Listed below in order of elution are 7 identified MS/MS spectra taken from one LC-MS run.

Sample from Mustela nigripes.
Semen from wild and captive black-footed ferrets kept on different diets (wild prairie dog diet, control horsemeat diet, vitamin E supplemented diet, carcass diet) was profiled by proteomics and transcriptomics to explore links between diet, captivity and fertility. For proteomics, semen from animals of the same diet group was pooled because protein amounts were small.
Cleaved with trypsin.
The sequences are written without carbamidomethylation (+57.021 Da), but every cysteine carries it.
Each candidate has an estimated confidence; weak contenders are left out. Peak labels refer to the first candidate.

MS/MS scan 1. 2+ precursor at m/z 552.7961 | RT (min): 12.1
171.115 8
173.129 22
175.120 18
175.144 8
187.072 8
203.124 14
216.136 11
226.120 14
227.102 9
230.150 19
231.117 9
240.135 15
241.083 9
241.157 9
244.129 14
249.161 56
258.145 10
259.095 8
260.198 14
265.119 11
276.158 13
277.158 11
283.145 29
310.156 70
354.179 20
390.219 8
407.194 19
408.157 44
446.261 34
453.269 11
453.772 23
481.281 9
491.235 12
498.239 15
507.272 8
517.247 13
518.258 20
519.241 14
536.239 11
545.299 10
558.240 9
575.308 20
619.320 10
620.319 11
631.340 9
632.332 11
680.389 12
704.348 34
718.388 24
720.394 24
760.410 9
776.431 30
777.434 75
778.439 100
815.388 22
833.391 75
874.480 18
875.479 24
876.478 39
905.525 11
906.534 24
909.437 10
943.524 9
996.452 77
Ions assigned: 175.120: y1, 619.320: y6, 718.388: y7, 874.480: y9, 231.117: b2, 203.124: a2
Leading candidate: VMGVVTQGASR 90%
Theoretical neutral mass: 1103.5757 Da | Precursor mass error: +1.7 ppm | Order taken from the database: V1-M2, G3-V4, T6-S10

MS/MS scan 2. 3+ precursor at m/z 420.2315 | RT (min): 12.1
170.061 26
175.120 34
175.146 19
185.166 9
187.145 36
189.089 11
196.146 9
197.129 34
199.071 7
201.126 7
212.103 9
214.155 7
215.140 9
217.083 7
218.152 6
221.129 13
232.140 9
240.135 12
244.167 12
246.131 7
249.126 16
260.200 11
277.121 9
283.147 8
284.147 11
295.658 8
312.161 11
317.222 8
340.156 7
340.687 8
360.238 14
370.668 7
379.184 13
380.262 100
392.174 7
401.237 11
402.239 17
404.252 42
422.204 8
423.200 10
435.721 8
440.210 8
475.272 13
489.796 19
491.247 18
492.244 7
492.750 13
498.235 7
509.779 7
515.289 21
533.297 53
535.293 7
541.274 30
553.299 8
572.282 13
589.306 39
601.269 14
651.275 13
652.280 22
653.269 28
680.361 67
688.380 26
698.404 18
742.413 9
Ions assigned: 175.120: y1, 232.140: y2, 360.238: y3, 475.272: y4, 589.306: y5, 688.380: y6, 401.237: y7²⁺, 572.282: y5-NH3, 340.156: b3-NH3, 440.210: b4-H2O, 553.299: b5-H2O, 214.155: a2
Leading candidate: QLDTLVNDKGR 99%
Theoretical neutral mass: 1257.6677 Da | Precursor mass error: +3.9 ppm | Order taken from the database: Q1-T4

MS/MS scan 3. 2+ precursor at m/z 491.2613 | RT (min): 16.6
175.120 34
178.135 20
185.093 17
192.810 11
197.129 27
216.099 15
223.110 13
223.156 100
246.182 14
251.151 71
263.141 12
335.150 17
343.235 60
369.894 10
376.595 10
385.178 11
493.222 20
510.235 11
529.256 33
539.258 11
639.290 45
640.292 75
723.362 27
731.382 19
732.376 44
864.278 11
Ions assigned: 246.182: y2, 343.235: y3, 251.151: b2, 639.290: b5, 223.156: a2, 197.129: int(PV)
Leading candidate: HISWDPVK 85%
Theoretical neutral mass: 980.5080 Da | Precursor mass error: +0.1 ppm | Order taken from the database: H1-I2, S3-D5, V7-K8

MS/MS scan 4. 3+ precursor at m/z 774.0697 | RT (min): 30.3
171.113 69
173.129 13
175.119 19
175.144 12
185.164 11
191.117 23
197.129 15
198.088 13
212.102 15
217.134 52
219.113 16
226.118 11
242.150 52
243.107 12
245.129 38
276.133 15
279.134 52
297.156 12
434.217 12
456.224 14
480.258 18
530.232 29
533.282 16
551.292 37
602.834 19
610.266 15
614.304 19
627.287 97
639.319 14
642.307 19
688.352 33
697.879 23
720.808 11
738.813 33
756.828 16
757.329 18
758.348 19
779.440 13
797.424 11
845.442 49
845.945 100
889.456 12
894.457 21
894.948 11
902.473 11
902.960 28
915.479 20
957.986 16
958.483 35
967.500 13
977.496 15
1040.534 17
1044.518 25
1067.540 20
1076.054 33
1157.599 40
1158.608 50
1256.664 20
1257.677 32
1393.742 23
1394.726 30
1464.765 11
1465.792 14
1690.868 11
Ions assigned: 175.119: y1, 480.258: y4, 551.292: y5, 688.352: y6, 915.479: y8, 1044.518: y9, 1157.599: y10, 1256.664: y11, 1393.742: y12, 1464.765: y13, 845.442: y15²⁺, 902.473: y16²⁺, 171.113: b2, 242.150: b3, 957.986: y17-NH3²⁺, 297.156: int(PQA), 434.217: int(PQAH), 533.282: int(PQAHV), 958.483: y17-NH3²⁺ 13C, 1158.608: y10 13C, 1257.677: y11 13C
Leading candidate: AVAFQNPQAHVLENLHAAAYR 99%
Theoretical neutral mass: 2319.1872 Da | Precursor mass error: +0.0 ppm | Order taken from the database: A1-V2, F4-Q5, P7-Q8, N14-L15, A18-Y20

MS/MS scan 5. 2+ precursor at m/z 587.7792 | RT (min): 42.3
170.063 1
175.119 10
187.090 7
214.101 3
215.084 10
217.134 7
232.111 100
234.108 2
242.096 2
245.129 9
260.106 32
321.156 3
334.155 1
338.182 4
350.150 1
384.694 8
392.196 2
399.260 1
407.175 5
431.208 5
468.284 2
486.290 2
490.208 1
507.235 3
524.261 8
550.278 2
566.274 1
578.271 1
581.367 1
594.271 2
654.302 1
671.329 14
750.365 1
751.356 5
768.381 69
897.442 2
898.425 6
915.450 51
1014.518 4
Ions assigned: 175.119: y1, 338.182: y2, 524.261: y3, 671.329: y4, 768.381: y5, 384.694: y5²⁺, 915.450: y6, 1014.518: y7, 260.106: b2, 407.175: b3, 321.156: y2-NH3, 507.235: y3-NH3, 654.302: y4-NH3, 751.356: y5-NH3, 898.425: y6-NH3, 242.096: b2-H2O, 232.111: a2, 217.134: int(FP-CO), 245.129: int(FP), 334.155: int(FW), 350.150: int(WY), 392.196: int(FPF), 431.208: int(PFW), 594.271: int(PFWY)
Leading candidate: CVFPFWYR 99%
Theoretical neutral mass: 1173.5430 Da | Precursor mass error: +0.7 ppm | Order taken from the database: none

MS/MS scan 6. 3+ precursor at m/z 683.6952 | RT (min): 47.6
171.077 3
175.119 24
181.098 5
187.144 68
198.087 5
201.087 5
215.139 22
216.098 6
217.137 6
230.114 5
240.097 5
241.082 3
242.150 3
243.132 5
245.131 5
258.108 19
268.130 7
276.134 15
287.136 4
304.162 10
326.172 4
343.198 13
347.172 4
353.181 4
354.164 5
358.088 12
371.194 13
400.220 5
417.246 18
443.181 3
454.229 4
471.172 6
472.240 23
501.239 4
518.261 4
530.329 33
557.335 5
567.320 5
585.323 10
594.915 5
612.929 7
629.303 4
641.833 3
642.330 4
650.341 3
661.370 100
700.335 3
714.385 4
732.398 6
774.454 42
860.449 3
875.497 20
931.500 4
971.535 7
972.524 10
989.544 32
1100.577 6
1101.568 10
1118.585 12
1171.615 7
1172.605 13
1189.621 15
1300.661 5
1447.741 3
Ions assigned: 175.119: y1, 304.162: y2, 417.246: y3, 530.329: y4, 661.370: y5, 774.454: y6, 875.497: y7, 989.544: y8, 1118.585: y9, 1189.621: y10, 215.139: b2, 343.198: b3, 472.240: b4, 585.323: b5, 732.398: b6, 860.449: b7, 287.136: y2-NH3, 400.220: y3-NH3, 971.535: y8-H2O, 972.524: y8-NH3, 1100.577: y9-H2O, 1101.568: y9-NH3, 1171.615: y10-H2O, 1172.605: y10-NH3, 1300.661: y11-NH3, 650.341: y11-H2O²⁺, 326.172: b3-NH3, 454.229: b4-H2O, 714.385: b6-H2O, 187.144: a2, 198.087: int(NT-H2O), 201.087: int(AE), 216.098: int(NT), 217.137: int(IM-CO), 230.114: int(QE-CO), 240.097: int(QE-H2O), 242.150: int(LQ), 243.132: int(EI), 245.131: int(IM), 258.108: int(QE), 276.134: int(FQ), 347.172: int(FQA), 353.181: int(LQE-H2O), 371.194: int(LQE), 518.261: int(QEIF)
Leading candidate: TLQEIFQAENTIMLLER 99%
Theoretical neutral mass: 2048.0612 Da | Precursor mass error: +1.2 ppm | Order taken from the database: T1-L2

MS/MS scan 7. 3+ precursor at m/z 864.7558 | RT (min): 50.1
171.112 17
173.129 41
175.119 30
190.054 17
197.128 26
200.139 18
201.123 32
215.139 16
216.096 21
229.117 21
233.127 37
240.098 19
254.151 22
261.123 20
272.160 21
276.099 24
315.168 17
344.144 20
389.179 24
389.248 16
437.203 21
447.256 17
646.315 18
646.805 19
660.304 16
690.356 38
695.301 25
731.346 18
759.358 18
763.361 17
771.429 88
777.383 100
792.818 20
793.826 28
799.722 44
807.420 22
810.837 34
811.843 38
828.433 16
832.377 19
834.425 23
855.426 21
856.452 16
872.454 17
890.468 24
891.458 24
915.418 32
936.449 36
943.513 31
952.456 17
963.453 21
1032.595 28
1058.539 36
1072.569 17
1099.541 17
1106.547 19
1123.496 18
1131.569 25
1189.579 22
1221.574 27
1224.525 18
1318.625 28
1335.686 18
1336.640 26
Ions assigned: 175.119: y1, 389.248: y3, 771.429: y7, 943.513: y9, 1058.539: y10, 1189.579: y11, 1318.625: y12, 1106.547: y21-NH3²⁺, 759.358: b7-H2O
Leading candidate: EFSSQVVGQVNVEMDATPGIDLTR 90%
Theoretical neutral mass: 2591.2537 Da | Precursor mass error: -3.1 ppm | Order taken from the database: E1-V12, A16-T17, P18-D21, L22-T23